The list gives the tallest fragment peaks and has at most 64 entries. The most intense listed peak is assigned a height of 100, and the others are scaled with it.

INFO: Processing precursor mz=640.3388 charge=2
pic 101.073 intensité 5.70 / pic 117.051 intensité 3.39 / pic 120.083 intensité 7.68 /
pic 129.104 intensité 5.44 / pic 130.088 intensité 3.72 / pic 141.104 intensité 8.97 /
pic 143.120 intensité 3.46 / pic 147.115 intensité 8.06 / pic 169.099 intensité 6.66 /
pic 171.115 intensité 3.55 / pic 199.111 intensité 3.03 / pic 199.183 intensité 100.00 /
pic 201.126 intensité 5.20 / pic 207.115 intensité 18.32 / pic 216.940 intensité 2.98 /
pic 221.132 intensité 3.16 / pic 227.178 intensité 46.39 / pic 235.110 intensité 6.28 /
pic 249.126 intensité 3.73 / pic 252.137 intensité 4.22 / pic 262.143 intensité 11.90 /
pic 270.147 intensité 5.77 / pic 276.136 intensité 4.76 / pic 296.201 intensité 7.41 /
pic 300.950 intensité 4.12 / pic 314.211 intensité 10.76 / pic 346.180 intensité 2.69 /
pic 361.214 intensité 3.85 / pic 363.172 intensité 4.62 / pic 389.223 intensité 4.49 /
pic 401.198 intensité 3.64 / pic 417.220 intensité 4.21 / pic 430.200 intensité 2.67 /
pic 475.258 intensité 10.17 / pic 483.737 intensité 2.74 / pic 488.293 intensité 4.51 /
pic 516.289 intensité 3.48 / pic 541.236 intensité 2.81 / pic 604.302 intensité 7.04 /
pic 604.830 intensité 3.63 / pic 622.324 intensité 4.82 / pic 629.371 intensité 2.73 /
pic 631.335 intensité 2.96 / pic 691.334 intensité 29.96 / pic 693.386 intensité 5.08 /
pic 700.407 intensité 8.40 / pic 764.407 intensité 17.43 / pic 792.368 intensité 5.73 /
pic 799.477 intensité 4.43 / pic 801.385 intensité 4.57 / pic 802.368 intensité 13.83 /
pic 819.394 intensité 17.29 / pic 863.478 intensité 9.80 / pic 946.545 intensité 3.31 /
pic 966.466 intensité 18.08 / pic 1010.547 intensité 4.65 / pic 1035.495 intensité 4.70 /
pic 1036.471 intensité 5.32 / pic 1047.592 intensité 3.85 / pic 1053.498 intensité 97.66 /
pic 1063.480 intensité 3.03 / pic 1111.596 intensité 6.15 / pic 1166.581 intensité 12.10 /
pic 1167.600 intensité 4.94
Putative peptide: ILSFQSENVDK
Estimated confidence: 0.99
Competing matches: none close
Chemical formula: C56H90N14O20
Theoretical neutral mass: 1278.6456 Da
Precursor mass error: +13.6 ppm
Explained intensity: 75%
Cleavages seen: 10 of 10
Measured neutral mass: 1278.663 Da
Ions assigned:
101.07	immonium Q
120.08	immonium F
129.10	y1-H2O
130.09	y1-NH3
147.12	y1
199.18	a2
201.13	LS internal
207.12	SF-CO internal
227.18	b2
235.11	SF internal
262.14	y2
276.14	FQ internal
296.20	b3-H2O
314.21	b3
361.21	y3
363.17	SFQ internal
401.20	y7-H2O++
430.20	SENV internal
475.26	y4
483.74	y8++
604.30	y5
631.34	prec-H2O++
691.33	y6
801.39	y7-H2O
802.37	y7-NH3
819.39	y7
966.47	y8
1035.50	y9-H2O
1036.47	y9-NH3
1053.50	y9
1166.58	y10

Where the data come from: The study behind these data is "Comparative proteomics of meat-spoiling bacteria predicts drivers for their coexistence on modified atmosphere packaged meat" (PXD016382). Sample conditions: material: bacterial cells; medium: meat simulation medium; time: exponential growth phase. Cleaved with trypsin. The peptide ions were fragmented by HCD; the mass spectrometer was Q Exactive HF-X.